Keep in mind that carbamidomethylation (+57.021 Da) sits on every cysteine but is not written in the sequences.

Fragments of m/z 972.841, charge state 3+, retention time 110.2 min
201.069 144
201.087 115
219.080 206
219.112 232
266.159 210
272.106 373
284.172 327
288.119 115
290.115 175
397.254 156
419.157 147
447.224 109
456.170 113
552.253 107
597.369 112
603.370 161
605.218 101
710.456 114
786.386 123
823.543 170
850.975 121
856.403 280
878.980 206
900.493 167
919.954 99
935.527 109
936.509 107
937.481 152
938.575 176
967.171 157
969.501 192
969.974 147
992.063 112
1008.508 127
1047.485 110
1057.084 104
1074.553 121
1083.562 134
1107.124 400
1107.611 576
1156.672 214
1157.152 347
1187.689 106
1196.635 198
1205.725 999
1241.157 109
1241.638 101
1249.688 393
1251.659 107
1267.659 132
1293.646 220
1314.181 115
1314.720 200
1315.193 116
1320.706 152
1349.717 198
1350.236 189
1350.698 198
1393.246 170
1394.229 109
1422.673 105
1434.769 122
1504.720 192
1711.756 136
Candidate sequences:
#1 MSAEGEVTEILGHKNDPGIDILSIIHK	99%
Theoretical neutral mass: 2915.5063 Da; Intensity explained: 55%; Protein match: Ribonuclease R (rnr, A0ABM5M0Y5); Organism: Bacillus atrophaeus; Measured neutral mass: 2915.501 Da; Order not shown by the fragments: G5-E6, T8-E9, G12-K14, N15-D16, P17-I19, S23-I24, H26-K27
Matched peaks:
201.069 144 b2-18
201.087 115 internal AE
219.080 206 b2
219.112 232 none
266.159 210 y2-18
272.106 373 b3-18
284.172 327 y2
288.119 115 internal SAE
290.115 175 b3
397.254 156 y3
419.157 147 b4
447.224 109 none
456.170 113 none
552.253 107 none
597.369 112 y5
603.370 161 y11^2+
605.218 101 b6
710.456 114 y6
786.386 123 none
823.543 170 y7
850.975 121 none
856.403 280 b16^2+
878.980 206 y16^2+
900.493 167 none
919.954 99 none
935.527 109 y17^2+
936.509 107 none
937.481 152 none
938.575 176 y8
967.171 157 precursor-17^3+
969.501 192 none
969.974 147 none
992.063 112 y18^2+
1008.508 127 none
1047.485 110 b10
1057.084 104 none
1074.553 121 none
1083.562 134 none
1107.124 400 y20^2+
1107.611 576 none
1156.672 214 y21^2+
1157.152 347 none
1187.689 106 none
1196.635 198 none
1205.725 999 y11
1241.157 109 y23-17^2+
1241.638 101 none
1249.688 393 y23^2+
1251.659 107 none
1267.659 132 none
1293.646 220 none
1314.181 115 y24^2+
1314.720 200 none
1315.193 116 none
1320.706 152 none
1349.717 198 y25^2+
1350.236 189 none
1350.698 198 none
1393.246 170 y26^2+
1394.229 109 none
1422.673 105 none
1434.769 122 y13
1504.720 192 none
1711.756 136 none

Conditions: The biological source of the sample is Bacillus atrophaeus ATCC 9372. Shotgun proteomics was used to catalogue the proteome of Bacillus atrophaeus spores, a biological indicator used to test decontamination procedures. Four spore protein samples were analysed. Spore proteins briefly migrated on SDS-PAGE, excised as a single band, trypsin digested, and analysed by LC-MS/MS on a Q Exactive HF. Experimental condition: strain: ATCC 9372; material: spores; extract: SDS-PAGE single band, trypsin digest. Cleavage enzyme: trypsin. Run on Q Exactive HF.